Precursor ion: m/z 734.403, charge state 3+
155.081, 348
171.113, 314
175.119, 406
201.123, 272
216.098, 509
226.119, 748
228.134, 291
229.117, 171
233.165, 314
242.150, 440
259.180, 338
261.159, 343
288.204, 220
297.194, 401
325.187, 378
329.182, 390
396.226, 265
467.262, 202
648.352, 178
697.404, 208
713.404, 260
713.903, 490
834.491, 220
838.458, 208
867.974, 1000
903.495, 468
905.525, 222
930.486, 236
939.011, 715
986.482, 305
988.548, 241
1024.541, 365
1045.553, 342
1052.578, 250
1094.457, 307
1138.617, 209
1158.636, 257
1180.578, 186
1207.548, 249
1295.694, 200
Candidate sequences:
1. PGAVAAPTAGLHLSDELLEALR (prob. 99%)
Modifications: none
Calculated monoisotopic mass: 2200.1852 Da
Matched intensity: 59%
Backbone bonds with an ion: 11 of 21
Order not shown by the fragments: P7-L11, S14-A20
Ions assigned: b2 = 155.08 | int AV = 171.11 | y1 = 175.12 | int LS = 201.12 | b3 = 226.12 | int GAV = 228.13 | int AVA = 242.15 | y2 = 288.20 | a4 = 297.19 | b4 = 325.19 | b5 = 396.23 | b6 = 467.26 | y11^2+ = 648.35 | y16^2+ = 867.97 | y17^2+ = 903.50 | y18^2+ = 939.01 | y19^2+ = 988.55 | y9 = 1045.55 | y21^2+ = 1052.58 | y10 = 1158.64 | y11 = 1295.69

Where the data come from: Proteins were digested with trypsin. Note that the data were acquired on Q Exactive with HCD fragmentation.